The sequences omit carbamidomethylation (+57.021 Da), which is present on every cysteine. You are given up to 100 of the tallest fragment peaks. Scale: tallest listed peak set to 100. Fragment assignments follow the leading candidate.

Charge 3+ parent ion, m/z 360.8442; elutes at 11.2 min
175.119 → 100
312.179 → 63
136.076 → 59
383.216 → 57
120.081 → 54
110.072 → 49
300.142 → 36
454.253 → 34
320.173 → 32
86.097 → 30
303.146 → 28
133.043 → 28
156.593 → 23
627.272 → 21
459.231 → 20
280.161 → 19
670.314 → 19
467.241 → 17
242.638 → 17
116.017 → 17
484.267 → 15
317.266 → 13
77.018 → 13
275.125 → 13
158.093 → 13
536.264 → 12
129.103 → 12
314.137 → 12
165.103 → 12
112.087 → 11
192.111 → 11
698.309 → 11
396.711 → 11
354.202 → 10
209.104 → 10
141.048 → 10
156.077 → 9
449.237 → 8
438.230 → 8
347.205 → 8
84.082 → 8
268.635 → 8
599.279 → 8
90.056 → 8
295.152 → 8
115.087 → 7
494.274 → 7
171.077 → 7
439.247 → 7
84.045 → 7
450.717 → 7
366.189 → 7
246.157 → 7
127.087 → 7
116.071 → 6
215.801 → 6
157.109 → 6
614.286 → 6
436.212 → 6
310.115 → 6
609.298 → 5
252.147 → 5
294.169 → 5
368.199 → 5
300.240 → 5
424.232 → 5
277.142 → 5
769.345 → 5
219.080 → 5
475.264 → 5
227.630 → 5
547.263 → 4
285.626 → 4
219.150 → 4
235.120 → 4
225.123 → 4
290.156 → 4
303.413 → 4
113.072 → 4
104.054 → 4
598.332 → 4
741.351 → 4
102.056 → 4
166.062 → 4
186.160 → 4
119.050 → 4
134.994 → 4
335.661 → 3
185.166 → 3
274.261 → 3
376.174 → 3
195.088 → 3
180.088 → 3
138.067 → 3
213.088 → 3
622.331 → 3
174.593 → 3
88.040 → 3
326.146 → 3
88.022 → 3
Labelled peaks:
175.119 y1 +R
312.179 y2 +H
156.593 y2(2+)
383.216 y3 +A
192.111 y3(2+)
454.253 y4 +A
227.630 y4(2+)
614.286 y5 +C
459.231 y7(2+) +RF
320.173 b2 +YR
467.241 b3 +F
627.272 b4 +C
314.137 b4(2+)
698.309 b5 +A
769.345 b6 +A
157.109 y1-H2O
158.093 y1-NH3
294.169 y2-H2O
295.152 y2-NH3
366.189 y3-NH3
450.717 y7-NH3(2+)
303.146 b2-NH3
376.174 b6-H2O(2+)
439.247 a3
599.279 a4
670.314 a5
741.351 a6
209.104 internal-AH
110.072 Imm-H
112.087 Imm-R-NH3
120.081 Imm-F
133.043 Imm-C(cam)
136.076 Imm-Y
Peptide call: YRFCAAHR - firm
Mods: only the fixed ones
Molecular formula: C47H69N17O11S
Monoisotopic mass: 1079.5083 Da
Error: +2.3 ppm
Share of listed intensity explained: 60%
Bond coverage: 7 of 7
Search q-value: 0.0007
Source protein: 6-carboxy-5,6,7,8-tetrahydropterin synthase (pts, A0A0S4KS13)
Residues: 7-14
Taxon: Candidatus Nitrospira
Residues the ladder does not order: none

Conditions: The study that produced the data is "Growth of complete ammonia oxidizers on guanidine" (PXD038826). Biological source: Candidatus Nitrospira inopinata. Peptides were produced with trypsin as the protease. Peptides were fragmented with HCD and the spectra were recorded on Q Exactive HF.